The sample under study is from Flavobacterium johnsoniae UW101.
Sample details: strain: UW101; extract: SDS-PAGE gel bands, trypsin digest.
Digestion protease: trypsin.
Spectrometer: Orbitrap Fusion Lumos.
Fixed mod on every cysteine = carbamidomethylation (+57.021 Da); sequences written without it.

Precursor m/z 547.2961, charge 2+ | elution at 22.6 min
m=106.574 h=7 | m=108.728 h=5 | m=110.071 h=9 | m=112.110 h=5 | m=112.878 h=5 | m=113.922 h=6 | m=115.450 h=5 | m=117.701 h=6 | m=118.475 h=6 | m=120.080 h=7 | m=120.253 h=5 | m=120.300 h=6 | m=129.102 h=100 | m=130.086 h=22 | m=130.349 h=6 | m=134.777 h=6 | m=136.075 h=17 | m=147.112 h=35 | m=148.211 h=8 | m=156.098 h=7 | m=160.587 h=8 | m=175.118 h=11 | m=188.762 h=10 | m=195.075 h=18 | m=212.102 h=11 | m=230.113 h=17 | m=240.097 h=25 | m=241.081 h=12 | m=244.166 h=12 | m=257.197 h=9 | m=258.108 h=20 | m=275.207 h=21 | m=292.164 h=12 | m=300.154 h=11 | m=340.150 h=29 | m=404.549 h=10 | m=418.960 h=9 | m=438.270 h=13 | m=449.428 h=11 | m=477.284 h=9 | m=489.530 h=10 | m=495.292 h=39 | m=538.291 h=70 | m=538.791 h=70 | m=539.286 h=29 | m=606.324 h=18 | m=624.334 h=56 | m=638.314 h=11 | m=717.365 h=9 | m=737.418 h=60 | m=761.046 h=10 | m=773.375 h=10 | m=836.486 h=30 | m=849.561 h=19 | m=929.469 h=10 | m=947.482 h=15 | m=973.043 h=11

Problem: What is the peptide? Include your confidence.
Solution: QEVLEGYKK (very high, 99%)

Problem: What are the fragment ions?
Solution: y1 = 147.112; y2 = 275.207; y3 = 438.270; y4 = 495.292; y5 = 624.334; y6 = 737.418; y7 = 836.486; b2 = 258.108; b8 = 947.482; y1-18 = 129.102; y1-17 = 130.086; y2-18 = 257.197; y4-18 = 477.284; y5-18 = 606.324; b2-18 = 240.097; b2-17 = 241.081; b3-17 = 340.150; b6-18 = 638.314; b8-18 = 929.469; a2 = 230.113; precursor-18^2+ = 538.291; internal YK = 292.164; internal LEG = 300.154; imm(Y) = 136.075; precursor-18^2+ M+1 = 538.791

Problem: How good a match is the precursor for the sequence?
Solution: The error is -3.5 ppm relative to the theoretical m/z of 547.2980.